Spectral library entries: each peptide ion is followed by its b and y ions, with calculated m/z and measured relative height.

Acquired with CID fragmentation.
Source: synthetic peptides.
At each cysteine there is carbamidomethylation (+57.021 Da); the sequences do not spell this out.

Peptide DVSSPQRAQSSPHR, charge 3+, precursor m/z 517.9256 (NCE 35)
175.119	3	y1
205.119	2	y3²⁺
215.103	77	b2
248.635	3	y4²⁺
292.151	1	y5²⁺
302.135	16	b3
312.178	1	y2
356.180	1	y6²⁺
385.693	4	b7²⁺
389.167	36	b4
391.699	2	y7²⁺
409.231	18	y3
421.212	6	b8²⁺
469.749	12	y8²⁺
485.241	22	b9²⁺
486.219	3	b5
496.263	16	y4
528.757	3	b10²⁺
533.779	5	y9²⁺
572.273	8	b11²⁺
582.305	291	y10²⁺
583.295	72	y5
614.278	2	b6
620.799	1	b12²⁺
625.821	156	y11²⁺
669.337	999	y12²⁺
689.329	5	b13²⁺
711.353	7	y6
718.871	1	y13²⁺
770.379	1	b7
782.390	4	y7
841.416	1	b8
969.475	1	b9
1056.507	1	b10
1143.539	1	b11
1163.603	1	y10
1240.592	1	b12

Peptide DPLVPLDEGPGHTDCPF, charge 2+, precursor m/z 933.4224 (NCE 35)
263.139	8	y2
326.171	165	b3
423.170	23	y3
425.239	253	b4
494.203	7	y9²⁺
522.292	6	b5
538.197	26	y4
614.304	4	b12²⁺
616.238	3	y11²⁺
635.376	14	b6
639.244	28	y5
664.828	6	b13²⁺
672.780	5	y12²⁺
721.306	288	y13²⁺
750.403	68	b7
770.840	56	y14²⁺
776.303	18	y6
802.357	43	b15²⁺
827.383	29	y15²⁺
833.325	16	y7
850.883	65	b16²⁺
875.909	49	y16²⁺
879.446	81	b8
936.467	1	b9
987.399	76	y9
1033.520	4	b10
1090.542	9	b11
1116.442	67	y10
1227.600	23	b12
1231.468	40	y11
1328.648	9	b13
1344.552	9	y12
1441.605	999	y13
1443.675	59	b14
1540.674	26	y14
1603.706	67	b15
1653.758	1	y15
1750.811	1	y16

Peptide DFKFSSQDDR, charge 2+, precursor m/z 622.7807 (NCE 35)
175.119	13	y1
263.103	10	b2
290.146	274	y2
313.153	1	b5²⁺
354.151	2	y6²⁺
391.198	56	b3
405.173	27	y3
478.211	9	b8²⁺
491.733	396	y8²⁺
533.231	32	y4
535.725	2	b9²⁺
538.266	182	b4
565.267	999	y9²⁺
625.298	1	b5
707.295	415	y6
712.330	12	b6
840.389	53	b7
854.364	696	y7
955.416	282	b8
982.459	39	y8
1070.443	44	b9

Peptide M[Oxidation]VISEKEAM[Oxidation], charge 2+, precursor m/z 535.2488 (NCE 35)
166.053	48	y1
237.090	39	y2
247.111	288	b2
312.139	1	y5²⁺
360.195	659	b3
366.133	13	y3
412.197	25	y7²⁺
417.207	2	b7²⁺
447.227	56	b4
452.726	18	b8²⁺
461.731	7	y8²⁺
494.228	155	y4
576.270	24	b5
623.271	141	y5
704.365	12	b6
710.303	999	y6
823.387	878	y7
833.407	64	b7
904.444	167	b8
922.455	19	y8

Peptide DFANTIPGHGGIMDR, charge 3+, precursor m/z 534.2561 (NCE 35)
175.119	46	y1
211.097	3	y3²⁺
263.103	182	b2
290.146	4	y2
296.150	3	y5²⁺
334.140	86	b3
393.190	19	y7²⁺
421.186	31	y3
421.701	31	y8²⁺
448.183	57	b4
470.227	821	y9²⁺
477.227	30	b9²⁺
505.738	86	b10²⁺
526.769	188	y10²⁺
534.249	1	b11²⁺
534.270	1	y4
549.230	55	b5
577.293	226	y11²⁺
590.791	12	b12²⁺
591.292	31	y5
634.314	452	y12²⁺
648.313	23	y6
656.311	8	b13²⁺
662.314	225	b6
669.833	999	y13²⁺
713.825	17	b14²⁺
743.367	15	y14²⁺
759.367	15	b7
785.372	4	y7
816.389	8	b8
842.394	3	y8
939.447	30	y9
953.448	5	b9
1067.490	1	b11
1153.578	1	y11
1267.621	1	y12

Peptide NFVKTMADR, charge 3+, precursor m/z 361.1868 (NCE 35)
145.577	1	y2²⁺
175.119	98	y1
181.095	15	y3²⁺
245.145	5	b4²⁺
246.615	15	y4²⁺
262.119	187	b2
290.146	40	y2
297.139	13	y5²⁺
361.183	12	y3
361.187	12	y6²⁺
361.187	12	b3
361.189	12	b6²⁺
410.721	999	y7²⁺
454.221	7	b8²⁺
484.255	84	y8²⁺
489.282	25	b4
492.223	31	y4
590.330	5	b5
593.271	39	y5
721.366	1	y6
721.370	1	b6

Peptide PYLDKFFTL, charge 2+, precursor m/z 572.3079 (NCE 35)
233.150	557	y2
261.123	431	b2
309.168	15	b5²⁺
328.194	63	y5²⁺
374.207	157	b3
380.218	59	y3
442.250	83	y7²⁺
456.237	67	b7²⁺
489.234	167	b4
506.761	755	b8²⁺
527.286	68	y4
617.329	91	b5
655.381	111	y5
764.398	44	b6
770.408	350	y6
883.492	999	y7
911.466	250	b7
1012.514	96	b8
1046.556	163	y8

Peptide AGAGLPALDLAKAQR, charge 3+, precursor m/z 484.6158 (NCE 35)
175.119	2	y1
200.103	12	b3
251.658	1	y4²⁺
257.124	13	b4
287.177	1	y5²⁺
303.178	1	y2
343.719	19	y6²⁺
370.208	166	b5
374.215	4	y3
401.233	2	y7²⁺
457.775	4	y8²⁺
467.261	5	b6
493.293	5	y9²⁺
502.310	3	y4
538.298	1	b7
539.816	1	b12²⁺
541.819	999	y10²⁺
573.347	2	y5
575.335	1	b13²⁺
598.362	35	y11²⁺
626.872	156	y12²⁺
639.364	2	b14²⁺
651.382	1	b8
662.391	74	y13²⁺
686.431	1	y6
690.902	56	y14²⁺
766.409	1	b9
801.458	1	y7
879.493	1	b10
914.542	1	y8
950.531	1	b11
1078.625	1	b12
1082.632	1	y10